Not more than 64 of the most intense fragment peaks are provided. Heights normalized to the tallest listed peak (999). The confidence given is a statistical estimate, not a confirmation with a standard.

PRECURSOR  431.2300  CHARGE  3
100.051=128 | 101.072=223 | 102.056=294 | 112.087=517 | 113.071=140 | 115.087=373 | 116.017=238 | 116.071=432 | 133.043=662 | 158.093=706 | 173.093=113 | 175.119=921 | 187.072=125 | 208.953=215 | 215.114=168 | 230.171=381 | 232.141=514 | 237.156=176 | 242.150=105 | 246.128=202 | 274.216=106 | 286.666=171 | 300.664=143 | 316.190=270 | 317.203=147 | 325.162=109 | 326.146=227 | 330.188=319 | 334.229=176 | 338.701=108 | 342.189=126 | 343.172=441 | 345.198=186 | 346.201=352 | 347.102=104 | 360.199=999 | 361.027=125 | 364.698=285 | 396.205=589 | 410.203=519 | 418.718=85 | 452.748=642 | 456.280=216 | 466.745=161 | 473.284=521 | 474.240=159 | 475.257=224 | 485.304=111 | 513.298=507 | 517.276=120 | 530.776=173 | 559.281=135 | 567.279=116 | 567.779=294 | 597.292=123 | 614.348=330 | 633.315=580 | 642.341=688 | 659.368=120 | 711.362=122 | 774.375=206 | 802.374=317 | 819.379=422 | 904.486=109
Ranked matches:
* (+229.16)-SRGEC(+57.02)IQGR | 99%
Molecular formula: C48[13C]4H91N18[15N]O17S | Calculated monoisotopic mass: 1290.6666 Da | Precursor mass error: +1.2 ppm | Share of listed intensity explained: 61% | Observed mass: 1290.668 Da
Ions assigned:
Imm-Q 101.072
Imm-E 102.056
Imm-R-NH3 112.087
Imm-C(cam) 133.043
y1-NH3 158.093
y1 175.119
internal GE 187.072
y2-NH3 215.114
whole tag 230.171
y2 232.141
b2^2 237.156
internal IQ 242.150
b1 317.203
b4^2 330.188
y3-H2O 342.189
y3-NH3 343.172
internal GEC(+57.02) 347.102
y3 360.199
b5^2 410.203
b2-NH3 456.280
b6^2 466.745
y4 473.284
b3-NH3 513.298
b7^2 530.776
b8^2 559.281
y5 633.315
b4-NH3 642.341
b4 659.368
b5-NH3 802.374
y7 819.379

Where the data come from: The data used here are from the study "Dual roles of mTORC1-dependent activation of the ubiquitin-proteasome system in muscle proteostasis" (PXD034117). Derived from Mus musculus. The sample: material: skeletal muscle. The digestion used trypsin. Instrument for these spectra: Q Exactive HF.